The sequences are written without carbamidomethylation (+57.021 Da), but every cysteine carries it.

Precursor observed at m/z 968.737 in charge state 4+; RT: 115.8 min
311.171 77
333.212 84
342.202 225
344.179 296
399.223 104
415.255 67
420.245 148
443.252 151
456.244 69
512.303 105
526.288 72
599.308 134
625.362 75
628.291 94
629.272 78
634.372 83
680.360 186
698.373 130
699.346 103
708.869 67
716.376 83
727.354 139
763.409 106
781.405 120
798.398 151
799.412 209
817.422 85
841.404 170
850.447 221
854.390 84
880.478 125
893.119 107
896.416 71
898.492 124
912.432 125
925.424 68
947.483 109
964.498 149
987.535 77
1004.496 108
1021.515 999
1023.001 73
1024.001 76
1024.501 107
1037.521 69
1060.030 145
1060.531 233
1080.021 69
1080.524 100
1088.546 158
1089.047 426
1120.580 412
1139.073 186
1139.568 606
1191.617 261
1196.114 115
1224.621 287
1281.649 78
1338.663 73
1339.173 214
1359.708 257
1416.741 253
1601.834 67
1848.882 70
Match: TELVSSVTVAPVTSENVNPVCSGGAGPAAVGNSETLSSVK [99%]
Mods: only the fixed ones
Molecular formula: C162H271N45O62S
Calculated mass: 3870.9157 Da
Intensity explained: 55%
Bond coverage: 20 of 39
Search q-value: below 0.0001
Neutral mass: 3870.919 Da
Order taken from the database: T1-L3, S5-V7, V9-A10, P11-V17, P19-V20, C21-S22, G23-A25, P27-A28, T35-L36, S38-K40
Labelled peaks: {"1021.515": "y10", "1120.580": "y11", "344.179": "b3", "1191.617": "y12", "1359.708": "y14", "1416.741": "y15", "342.202": "internal ELV", "850.447": "y8", "799.412": "b8-H2O", "680.360": "y14++", "443.252": "b4", "964.498": "y9", "420.245": "y4", "599.308": "b6-H2O", "698.373": "b7-H2O", "898.492": "b9-H2O", "947.483": "y9-NH3", "1004.496": "y10-NH3", "763.409": "y7", "1080.524": "y23++ 13C", "628.291": "internal PVTSEN", "817.422": "b8", "333.212": "y3", "716.376": "b7", "634.372": "y6", "987.535": "b10", "311.171": "internal VNP", "1023.001": "y22++", "1848.882": "y20", "1080.021": "y23++", "1601.834": "y18", "415.255": "a4", "708.869": "y15++"}

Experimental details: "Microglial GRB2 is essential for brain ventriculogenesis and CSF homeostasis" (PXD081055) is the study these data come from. Organism: Mus musculus. The sample: material: whole brain; genotype: wild type (Grb2 fl/fl control). The proteins had been digested by trypsin. Instrument: Q Exactive Plus; fragmentation: HCD.